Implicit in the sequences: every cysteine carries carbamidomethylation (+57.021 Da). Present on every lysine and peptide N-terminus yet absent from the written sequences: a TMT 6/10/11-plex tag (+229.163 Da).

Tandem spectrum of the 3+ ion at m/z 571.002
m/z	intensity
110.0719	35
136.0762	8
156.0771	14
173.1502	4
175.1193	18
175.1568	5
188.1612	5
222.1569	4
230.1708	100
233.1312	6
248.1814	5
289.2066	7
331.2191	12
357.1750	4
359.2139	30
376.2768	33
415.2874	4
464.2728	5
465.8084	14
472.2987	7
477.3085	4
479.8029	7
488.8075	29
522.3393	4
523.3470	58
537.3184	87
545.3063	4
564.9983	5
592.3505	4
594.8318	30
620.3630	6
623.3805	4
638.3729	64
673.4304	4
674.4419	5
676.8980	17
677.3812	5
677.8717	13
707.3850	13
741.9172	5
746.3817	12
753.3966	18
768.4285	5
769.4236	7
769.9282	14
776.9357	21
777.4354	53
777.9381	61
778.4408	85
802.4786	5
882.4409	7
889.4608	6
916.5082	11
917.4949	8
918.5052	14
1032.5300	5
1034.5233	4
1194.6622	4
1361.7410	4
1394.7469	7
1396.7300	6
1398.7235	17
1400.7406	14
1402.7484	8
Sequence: EIKEN(deam)DFK
Match confidence: very high
Intensity explained: 45%
Backbone bonds with an ion: 7 of 7
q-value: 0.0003
Precursor neutral mass: 1709.984 Da
Interpreted peaks:
m/z 230.1708: intact tag
m/z 537.3184: b5 2+
m/z 638.3729: y3
m/z 523.3470: y2
m/z 376.2768: y1
m/z 594.8318: b6 2+
m/z 359.2139: b1
m/z 753.3966: y4
m/z 676.8980: y7 2+
m/z 331.2191: a1
m/z 479.8029: b4 2+
m/z 472.2987: b2
m/z 882.4409: y5
m/z 620.3630: y3-H2O
m/z 564.9983: precursor-H2O 3+
m/z 415.2874: b3 2+

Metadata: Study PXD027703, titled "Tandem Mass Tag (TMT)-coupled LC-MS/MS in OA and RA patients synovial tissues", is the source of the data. The sample originates from Homo sapiens. Sample conditions: run type: fraction series; material: synovial tissue; mixed groups: rheumatoid arthritis pools and osteoarthritis pools; extract: high pH reversed-phase peptide fraction. The digestion used trypsin. Fragmentation was carried out by HCD, with Q Exactive as the instrument.